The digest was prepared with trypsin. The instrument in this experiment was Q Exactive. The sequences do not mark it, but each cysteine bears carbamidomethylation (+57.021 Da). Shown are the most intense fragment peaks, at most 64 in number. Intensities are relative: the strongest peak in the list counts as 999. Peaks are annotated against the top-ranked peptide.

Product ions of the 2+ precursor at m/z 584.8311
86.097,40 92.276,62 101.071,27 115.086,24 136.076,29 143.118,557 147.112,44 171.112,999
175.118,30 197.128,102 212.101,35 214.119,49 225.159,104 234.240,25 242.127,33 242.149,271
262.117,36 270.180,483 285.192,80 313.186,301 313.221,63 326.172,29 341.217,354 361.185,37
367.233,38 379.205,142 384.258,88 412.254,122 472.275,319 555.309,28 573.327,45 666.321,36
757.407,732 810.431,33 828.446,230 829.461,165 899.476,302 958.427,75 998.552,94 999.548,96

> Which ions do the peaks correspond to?
| m/z | ion |
|---|---|
| 147.112 | y1 |
| 472.275 | y4 |
| 573.327 | y5 |
| 757.407 | y7 |
| 379.205 | y7++ |
| 828.446 | y8 |
| 899.476 | y9 |
| 998.552 | y10 |
| 171.112 | b2 |
| 270.180 | b3 |
| 341.217 | b4 |
| 412.254 | b5 |
| 555.309 | y5-H2O |
| 810.431 | y8-H2O |
| 143.118 | a2 |
| 313.221 | a4 |
| 384.258 | a5 |
| 197.128 | int PV |
| 242.149 | int VAA |
| 326.172 | int PVE |
| 999.548 | y10 13C |

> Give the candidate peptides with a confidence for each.
AVVAAPSTPVEK
Confidence in the match: 0.99
Competing matches: none